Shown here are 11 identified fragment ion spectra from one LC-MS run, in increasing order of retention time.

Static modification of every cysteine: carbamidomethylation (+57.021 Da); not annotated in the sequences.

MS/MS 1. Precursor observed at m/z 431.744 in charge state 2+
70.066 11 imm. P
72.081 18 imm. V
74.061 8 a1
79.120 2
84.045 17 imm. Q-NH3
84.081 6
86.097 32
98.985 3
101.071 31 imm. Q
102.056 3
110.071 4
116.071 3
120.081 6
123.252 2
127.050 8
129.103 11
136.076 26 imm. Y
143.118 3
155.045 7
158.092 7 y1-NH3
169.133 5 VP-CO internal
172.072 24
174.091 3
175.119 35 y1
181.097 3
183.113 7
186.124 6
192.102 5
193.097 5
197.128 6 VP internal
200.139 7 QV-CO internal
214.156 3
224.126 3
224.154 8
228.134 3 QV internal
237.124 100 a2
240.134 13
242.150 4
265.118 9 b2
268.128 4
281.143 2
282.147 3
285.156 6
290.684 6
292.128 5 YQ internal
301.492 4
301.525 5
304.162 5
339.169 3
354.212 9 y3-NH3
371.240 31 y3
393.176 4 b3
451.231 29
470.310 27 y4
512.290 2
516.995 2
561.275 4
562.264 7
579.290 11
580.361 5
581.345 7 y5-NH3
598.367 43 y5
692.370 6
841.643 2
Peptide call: TYQVPVR
Chance of being right: 95%
Theoretical neutral mass: 861.4709 Da
Probable second peptide in the scan: GNLQFER (2+, m/z 432.22): b2 172.072, b3 285.156, y2 304.162, y3 451.231, y4 579.290, y5 692.370

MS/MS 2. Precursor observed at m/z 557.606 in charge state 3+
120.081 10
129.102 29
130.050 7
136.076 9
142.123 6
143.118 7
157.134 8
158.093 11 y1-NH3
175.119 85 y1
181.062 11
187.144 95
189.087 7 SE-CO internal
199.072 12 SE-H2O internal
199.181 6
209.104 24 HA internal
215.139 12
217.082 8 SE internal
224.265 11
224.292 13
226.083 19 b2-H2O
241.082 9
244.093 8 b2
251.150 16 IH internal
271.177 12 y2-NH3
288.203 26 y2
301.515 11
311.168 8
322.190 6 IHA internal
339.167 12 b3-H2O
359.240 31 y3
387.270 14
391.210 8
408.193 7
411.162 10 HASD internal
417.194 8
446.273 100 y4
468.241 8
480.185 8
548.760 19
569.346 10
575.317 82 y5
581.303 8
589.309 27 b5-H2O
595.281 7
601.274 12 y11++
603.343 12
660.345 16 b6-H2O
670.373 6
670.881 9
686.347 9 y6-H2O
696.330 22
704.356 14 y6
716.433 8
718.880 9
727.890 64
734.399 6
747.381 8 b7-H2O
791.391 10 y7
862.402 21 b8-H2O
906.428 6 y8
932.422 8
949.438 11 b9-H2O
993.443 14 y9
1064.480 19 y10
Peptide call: ENLIHASDSEESAIR
Chance of being right: 99%
Theoretical neutral mass: 1669.7907 Da

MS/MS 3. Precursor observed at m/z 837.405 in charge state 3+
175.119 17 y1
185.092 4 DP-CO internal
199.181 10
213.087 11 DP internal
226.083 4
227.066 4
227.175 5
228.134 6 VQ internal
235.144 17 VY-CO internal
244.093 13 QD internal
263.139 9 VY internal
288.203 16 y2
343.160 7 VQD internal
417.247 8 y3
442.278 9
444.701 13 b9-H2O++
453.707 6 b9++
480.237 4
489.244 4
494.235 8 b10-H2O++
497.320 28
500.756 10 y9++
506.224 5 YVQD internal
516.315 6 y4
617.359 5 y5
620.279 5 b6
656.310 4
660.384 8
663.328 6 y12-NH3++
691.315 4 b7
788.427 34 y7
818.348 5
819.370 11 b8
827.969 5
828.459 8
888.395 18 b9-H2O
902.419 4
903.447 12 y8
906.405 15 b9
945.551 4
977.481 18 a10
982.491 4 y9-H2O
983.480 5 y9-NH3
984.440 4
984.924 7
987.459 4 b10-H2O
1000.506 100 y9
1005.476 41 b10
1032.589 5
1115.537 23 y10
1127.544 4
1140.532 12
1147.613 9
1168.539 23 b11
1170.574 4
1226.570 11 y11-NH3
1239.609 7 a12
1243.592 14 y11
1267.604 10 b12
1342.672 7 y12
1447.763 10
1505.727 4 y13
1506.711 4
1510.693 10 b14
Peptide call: YGARGDAQSVYVQDPDGNTVELR
Chance of being right: 99%
Theoretical neutral mass: 2509.1833 Da
Probable second peptide in the scan: ILSGGVDSTALYPPKR (2+, m/z 837.47): b2 227.175, y4 497.320, y5 660.384, y8 945.551, y9 1032.589, y10 1147.613, y14 1447.763

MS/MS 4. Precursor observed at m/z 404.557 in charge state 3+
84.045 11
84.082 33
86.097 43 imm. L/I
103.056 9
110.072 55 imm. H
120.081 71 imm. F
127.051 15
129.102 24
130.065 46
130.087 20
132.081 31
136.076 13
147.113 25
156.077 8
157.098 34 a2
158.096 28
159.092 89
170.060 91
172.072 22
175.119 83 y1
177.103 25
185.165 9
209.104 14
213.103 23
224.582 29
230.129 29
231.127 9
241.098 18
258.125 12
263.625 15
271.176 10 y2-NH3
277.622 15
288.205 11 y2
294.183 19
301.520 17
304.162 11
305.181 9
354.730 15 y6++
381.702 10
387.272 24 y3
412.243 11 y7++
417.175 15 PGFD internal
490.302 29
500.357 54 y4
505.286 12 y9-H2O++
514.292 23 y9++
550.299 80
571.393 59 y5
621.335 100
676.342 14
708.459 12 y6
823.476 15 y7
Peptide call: SPGFDHALVLR
Chance of being right: 99%
Theoretical neutral mass: 1210.6459 Da

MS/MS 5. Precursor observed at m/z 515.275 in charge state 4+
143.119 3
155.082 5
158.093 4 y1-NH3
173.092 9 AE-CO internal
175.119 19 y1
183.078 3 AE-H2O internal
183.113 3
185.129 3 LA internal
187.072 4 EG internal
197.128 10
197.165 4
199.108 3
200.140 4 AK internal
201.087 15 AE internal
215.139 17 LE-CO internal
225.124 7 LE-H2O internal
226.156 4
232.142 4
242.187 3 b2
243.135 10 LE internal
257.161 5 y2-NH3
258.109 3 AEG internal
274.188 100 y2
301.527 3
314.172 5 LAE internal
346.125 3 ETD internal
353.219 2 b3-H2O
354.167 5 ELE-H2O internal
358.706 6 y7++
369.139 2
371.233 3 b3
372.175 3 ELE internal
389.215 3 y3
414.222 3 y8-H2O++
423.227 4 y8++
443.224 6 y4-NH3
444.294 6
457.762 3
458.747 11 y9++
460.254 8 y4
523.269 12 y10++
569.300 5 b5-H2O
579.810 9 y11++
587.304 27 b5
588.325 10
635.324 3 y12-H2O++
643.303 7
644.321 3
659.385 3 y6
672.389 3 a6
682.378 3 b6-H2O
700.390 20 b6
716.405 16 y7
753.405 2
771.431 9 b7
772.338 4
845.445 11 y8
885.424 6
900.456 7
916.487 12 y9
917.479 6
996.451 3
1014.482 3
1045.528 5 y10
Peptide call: KLETDLAELEAEGAKADVR
Chance of being right: 99%
Theoretical neutral mass: 2057.0641 Da

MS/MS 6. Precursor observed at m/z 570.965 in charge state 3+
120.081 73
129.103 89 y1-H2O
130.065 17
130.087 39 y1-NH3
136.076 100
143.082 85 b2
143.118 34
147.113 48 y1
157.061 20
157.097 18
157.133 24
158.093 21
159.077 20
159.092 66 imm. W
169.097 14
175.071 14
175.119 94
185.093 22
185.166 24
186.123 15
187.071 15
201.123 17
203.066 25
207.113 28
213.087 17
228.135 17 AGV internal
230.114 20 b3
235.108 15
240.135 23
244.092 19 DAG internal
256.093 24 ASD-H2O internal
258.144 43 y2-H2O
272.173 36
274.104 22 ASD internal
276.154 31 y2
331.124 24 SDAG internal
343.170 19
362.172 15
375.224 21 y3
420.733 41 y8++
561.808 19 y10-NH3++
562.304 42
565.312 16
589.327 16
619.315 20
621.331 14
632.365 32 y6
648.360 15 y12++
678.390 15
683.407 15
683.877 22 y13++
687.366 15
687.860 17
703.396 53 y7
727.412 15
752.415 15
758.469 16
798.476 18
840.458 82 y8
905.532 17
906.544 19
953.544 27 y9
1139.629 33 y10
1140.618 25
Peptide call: AASDAGVWLHAGSIVEK
Chance of being right: 99%
Theoretical neutral mass: 1709.8737 Da

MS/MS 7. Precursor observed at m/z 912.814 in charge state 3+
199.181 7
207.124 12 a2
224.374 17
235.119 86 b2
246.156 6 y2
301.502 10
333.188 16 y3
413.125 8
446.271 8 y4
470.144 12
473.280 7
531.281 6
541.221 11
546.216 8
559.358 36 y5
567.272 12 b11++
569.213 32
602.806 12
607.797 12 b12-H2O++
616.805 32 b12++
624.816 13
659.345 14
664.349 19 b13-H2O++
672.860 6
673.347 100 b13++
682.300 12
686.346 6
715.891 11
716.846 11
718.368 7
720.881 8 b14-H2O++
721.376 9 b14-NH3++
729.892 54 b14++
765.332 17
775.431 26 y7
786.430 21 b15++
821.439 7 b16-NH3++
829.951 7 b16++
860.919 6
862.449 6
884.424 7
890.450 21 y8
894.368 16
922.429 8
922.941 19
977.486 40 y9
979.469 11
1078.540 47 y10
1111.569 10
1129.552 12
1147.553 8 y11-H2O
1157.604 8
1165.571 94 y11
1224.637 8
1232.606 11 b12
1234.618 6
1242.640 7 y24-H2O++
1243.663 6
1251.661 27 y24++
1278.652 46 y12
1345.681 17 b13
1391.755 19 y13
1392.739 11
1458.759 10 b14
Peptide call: PHSSEGRPTPSVLLLSTSDTDLLSAR
Chance of being right: 99%
Theoretical neutral mass: 2735.4090 Da

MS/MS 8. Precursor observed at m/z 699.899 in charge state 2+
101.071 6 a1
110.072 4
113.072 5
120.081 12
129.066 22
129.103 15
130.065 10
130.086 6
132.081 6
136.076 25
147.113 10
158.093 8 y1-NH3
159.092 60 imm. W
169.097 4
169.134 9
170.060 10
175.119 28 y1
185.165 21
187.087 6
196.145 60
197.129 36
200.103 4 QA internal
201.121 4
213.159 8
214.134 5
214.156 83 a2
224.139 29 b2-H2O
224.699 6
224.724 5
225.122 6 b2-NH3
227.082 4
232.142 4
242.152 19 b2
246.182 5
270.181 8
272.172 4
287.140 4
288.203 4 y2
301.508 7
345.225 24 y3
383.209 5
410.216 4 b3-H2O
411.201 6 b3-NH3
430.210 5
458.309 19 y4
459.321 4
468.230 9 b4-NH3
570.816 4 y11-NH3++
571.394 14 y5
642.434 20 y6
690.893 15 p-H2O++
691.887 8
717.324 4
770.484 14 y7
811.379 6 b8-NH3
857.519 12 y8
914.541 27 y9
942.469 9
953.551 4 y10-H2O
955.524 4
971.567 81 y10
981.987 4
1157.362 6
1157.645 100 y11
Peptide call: QIWGGSQALLGLR
Chance of being right: 99%
Theoretical neutral mass: 1397.7779 Da

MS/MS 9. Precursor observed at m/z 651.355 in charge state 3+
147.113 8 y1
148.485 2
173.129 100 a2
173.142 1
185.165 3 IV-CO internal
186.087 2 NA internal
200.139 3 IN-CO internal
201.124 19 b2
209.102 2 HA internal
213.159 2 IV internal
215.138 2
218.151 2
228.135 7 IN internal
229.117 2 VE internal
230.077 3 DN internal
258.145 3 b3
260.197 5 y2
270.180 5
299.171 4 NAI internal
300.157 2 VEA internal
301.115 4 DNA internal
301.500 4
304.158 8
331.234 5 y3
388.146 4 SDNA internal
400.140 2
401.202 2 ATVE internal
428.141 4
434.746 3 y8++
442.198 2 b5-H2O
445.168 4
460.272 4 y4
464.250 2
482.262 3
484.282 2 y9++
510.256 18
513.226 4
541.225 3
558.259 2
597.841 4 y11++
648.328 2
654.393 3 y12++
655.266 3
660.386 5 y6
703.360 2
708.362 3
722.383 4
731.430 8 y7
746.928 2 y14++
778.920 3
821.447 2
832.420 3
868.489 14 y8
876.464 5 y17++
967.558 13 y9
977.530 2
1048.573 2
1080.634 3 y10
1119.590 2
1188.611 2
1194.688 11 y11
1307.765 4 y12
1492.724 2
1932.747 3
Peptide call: SLGSDNAINIVHATVEALK
Chance of being right: 99%
Theoretical neutral mass: 1951.0375 Da

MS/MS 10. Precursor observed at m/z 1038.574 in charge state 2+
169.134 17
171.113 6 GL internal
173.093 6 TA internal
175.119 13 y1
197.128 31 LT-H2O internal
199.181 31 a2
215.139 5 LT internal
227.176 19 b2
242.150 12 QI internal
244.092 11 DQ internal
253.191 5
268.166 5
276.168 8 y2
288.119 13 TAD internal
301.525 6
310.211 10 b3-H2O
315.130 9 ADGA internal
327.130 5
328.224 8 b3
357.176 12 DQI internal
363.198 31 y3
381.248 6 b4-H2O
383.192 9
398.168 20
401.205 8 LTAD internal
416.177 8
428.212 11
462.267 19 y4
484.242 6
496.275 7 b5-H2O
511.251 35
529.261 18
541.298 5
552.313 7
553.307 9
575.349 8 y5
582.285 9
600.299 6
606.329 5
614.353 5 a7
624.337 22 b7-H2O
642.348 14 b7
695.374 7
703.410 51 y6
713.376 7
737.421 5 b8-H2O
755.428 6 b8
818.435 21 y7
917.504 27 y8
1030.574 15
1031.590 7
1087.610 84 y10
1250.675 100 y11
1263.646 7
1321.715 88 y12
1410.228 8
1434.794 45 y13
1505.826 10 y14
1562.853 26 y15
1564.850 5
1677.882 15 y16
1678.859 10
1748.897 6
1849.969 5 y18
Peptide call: ILTADGALAYGLVDQIVSTR
Chance of being right: 99%
Theoretical neutral mass: 2075.1263 Da

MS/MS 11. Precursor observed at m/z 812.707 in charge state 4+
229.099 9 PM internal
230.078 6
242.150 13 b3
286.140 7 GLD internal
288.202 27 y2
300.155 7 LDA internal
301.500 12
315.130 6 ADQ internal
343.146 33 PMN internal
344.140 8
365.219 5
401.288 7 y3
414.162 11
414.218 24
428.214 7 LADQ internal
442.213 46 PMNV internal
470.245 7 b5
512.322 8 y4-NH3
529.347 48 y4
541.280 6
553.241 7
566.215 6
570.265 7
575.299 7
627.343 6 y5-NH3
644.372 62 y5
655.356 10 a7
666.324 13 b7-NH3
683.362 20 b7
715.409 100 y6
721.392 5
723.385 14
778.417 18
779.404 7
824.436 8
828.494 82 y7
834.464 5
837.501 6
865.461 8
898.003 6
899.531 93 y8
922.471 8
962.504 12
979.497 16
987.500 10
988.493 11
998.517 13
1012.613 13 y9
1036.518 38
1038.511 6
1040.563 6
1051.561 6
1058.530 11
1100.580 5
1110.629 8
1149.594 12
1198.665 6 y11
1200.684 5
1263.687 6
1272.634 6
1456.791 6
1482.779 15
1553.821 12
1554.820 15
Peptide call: AGIPMNVPALTINKVCLSGLDAIALADQLIR
Chance of being right: 90%
Theoretical neutral mass: 3246.7832 Da

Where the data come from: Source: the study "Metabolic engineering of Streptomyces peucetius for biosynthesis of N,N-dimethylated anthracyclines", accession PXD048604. The sample originates from Streptomyces peucetius subsp. caesius. Digested with trypsin. Tandem mass spectra were obtained on Q Exactive HF by means of HCD fragmentation.